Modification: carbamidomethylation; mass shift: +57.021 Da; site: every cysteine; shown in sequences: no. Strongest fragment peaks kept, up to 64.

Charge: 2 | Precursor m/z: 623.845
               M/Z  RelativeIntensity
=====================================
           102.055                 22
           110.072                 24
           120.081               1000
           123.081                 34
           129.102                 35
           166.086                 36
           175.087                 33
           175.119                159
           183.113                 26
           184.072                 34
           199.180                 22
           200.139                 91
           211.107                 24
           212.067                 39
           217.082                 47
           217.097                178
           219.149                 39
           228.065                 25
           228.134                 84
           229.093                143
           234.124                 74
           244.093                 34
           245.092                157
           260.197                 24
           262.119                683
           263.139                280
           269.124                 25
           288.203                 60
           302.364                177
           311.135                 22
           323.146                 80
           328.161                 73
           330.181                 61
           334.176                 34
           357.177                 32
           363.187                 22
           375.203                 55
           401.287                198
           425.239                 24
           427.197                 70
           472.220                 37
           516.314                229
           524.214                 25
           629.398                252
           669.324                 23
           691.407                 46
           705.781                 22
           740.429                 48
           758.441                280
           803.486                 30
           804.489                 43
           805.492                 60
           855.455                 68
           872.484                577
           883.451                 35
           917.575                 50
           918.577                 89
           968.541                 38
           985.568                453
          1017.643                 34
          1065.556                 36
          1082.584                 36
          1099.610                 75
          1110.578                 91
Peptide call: FNLNELDLIR [0.99]
PTMs: none
Formula: C56H91N15O17
Theoretical neutral mass: 1245.6717 Da
Share of listed intensity explained: 68%
Backbone bonds with an ion: 9 of 9
Observed mass: 1245.675 Da
Order not shown by the fragments: none
Annotated peaks: y1 at 175.119, y2 at 288.203, y3 at 401.287, y4 at 516.314, y5 at 629.398, y6 at 758.441, y7 at 872.484, y8 at 985.568, y9 at 1099.610, b2 at 262.119, b3 at 375.203, y6-H2O at 740.429, y7-NH3 at 855.455, y8-NH3 at 968.541, y9-NH3 at 1082.584, b2-NH3 at 245.092, b4-NH3 at 472.220, a2 at 234.124, internal-NL-CO at 200.139, internal-NL at 228.134, internal-NE at 244.093, internal-LNE at 357.177, Imm-E at 102.055, Imm-F at 120.081

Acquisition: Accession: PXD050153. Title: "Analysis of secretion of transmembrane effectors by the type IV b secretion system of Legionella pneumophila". Sample source (organism): Legionella pneumophila. Protein digestion was performed with trypsin. Spectra from Q Exactive, fragmentation method HCD.